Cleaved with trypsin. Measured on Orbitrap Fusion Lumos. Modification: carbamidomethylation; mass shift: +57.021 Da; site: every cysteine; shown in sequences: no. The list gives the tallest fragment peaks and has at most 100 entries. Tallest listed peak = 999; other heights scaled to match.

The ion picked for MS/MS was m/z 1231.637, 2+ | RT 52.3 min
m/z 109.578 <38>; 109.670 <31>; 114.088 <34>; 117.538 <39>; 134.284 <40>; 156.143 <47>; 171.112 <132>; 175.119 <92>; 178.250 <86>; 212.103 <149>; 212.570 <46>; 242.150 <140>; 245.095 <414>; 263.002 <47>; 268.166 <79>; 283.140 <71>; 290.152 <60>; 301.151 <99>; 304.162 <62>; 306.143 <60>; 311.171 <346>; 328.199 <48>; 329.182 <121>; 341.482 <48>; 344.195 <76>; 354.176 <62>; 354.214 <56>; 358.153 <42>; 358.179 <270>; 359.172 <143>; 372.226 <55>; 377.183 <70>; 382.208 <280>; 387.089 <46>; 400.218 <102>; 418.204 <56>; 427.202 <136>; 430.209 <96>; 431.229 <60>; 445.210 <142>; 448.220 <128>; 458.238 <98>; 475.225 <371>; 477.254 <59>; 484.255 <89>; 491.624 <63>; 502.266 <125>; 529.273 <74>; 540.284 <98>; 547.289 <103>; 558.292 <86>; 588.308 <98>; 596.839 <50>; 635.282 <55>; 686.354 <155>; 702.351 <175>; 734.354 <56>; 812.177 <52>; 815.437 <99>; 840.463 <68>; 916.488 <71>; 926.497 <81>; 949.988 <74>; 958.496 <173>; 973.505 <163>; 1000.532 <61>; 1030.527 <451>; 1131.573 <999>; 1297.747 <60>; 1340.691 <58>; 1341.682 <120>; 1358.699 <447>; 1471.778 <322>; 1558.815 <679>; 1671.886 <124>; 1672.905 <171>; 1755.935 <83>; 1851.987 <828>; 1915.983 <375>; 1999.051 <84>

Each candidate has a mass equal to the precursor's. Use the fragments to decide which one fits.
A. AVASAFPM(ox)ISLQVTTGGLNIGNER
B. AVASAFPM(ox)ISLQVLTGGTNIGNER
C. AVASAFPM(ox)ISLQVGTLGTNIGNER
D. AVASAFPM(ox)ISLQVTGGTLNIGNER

Candidate D, AVASAFPM(ox)ISLQVTGGTLNIGNER. Ion matches (b and y): 20 for A, 18 for B, 19 for C and 22 for D.

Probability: 99%
Peak annotations:
m/z 1131.573: y11
m/z 1851.987: y18-CH4SO
m/z 1558.815: y15
m/z 1030.527: y10
m/z 1358.699: y13
m/z 245.095: int PM(ox)
m/z 1915.983: y18
m/z 475.225: y4
m/z 311.171: b4-H2O
m/z 1471.778: y14
m/z 382.208: b5-H2O
m/z 358.179: int PM(ox)I
m/z 702.351: y6
m/z 958.496: y18^2+
m/z 973.505: y9
m/z 686.354: int PM(ox)ISLQ
m/z 445.210: int PM(ox)IS
m/z 242.150: b3
m/z 171.112: b2
m/z 1671.886: y16
m/z 329.182: b4
m/z 1341.682: y13-NH3
m/z 547.289: b6
m/z 400.218: b5
m/z 815.437: y7
m/z 588.308: y5
m/z 175.119: y1
m/z 558.292: int PM(ox)ISL
m/z 1999.051: y19-CH4SO
m/z 926.497: y18-CH4SO^2+
m/z 529.273: b6-H2O
m/z 949.988: y18-NH3^2+
m/z 916.488: y8
m/z 377.183: int ASAF
m/z 840.463: b9-CH4SO
m/z 304.162: y2
m/z 306.143: int SAF
m/z 1340.691: y13-H2O
m/z 418.204: y3
m/z 372.226: a5